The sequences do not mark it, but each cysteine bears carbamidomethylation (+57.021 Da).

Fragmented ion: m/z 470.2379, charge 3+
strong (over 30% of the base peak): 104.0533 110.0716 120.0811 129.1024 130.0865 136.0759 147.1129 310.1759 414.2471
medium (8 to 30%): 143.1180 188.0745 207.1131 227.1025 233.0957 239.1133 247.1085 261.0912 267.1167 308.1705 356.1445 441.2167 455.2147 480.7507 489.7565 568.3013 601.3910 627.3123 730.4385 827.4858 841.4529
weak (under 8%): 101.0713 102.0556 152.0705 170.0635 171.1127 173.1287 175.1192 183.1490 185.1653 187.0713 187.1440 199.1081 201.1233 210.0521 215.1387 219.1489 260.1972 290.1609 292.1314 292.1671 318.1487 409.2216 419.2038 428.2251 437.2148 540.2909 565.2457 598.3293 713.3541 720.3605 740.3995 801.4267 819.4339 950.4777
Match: MEGIHTLSVMYK [99%]
PTMs: none | Chemical formula: C62H101N15O18S2 | Monoisotopic mass: 1407.6890 Da | Source protein: Calponin-homology (CH) domain-containing protein (fln-1, U4PBJ9) | Protein's organism: Caenorhabditis elegans | Order taken from the database: M1-E2, G3-I4
Explained peaks: 104.0533 [imm M]; 136.0759 [imm Y]; 147.1129 [y1]; 110.0716 [imm H]; 129.1024 [y1-H2O]; 130.0865 [y1-NH3]; 310.1759 [y2]; 233.0957 [a2]; 143.1180 [int GI-CO]; 489.7565 [y8 2+]; 480.7507 [y8-H2O 2+]; 441.2167 [y3]; 841.4529 [y7]; 627.3123 [y5]; 308.1705 [int GIH]; 261.0912 [b2]; 239.1133 [int HT]; 187.1440 [int TL-CO]; 201.1233 [int LS]; 540.2909 [y4]; 173.1287 [int LS-CO]; 292.1671 [y2-H2O]; 318.1487 [int SVM]; 409.2216 [int GIHT]; 740.3995 [y6]; 437.2148 [int EGIH]; 171.1127 [int GI]; 215.1387 [int TL]; 187.0713 [int EG]; 950.4777 [b9-H2O]; 102.0556 [imm E]

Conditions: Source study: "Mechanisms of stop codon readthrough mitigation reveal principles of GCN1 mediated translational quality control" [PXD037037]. The study's record names Caenorhabditis elegans and Homo sapiens. The peptides come from proteins digested with trypsin. Mass spectrometer Q Exactive HF, fragmentation HCD.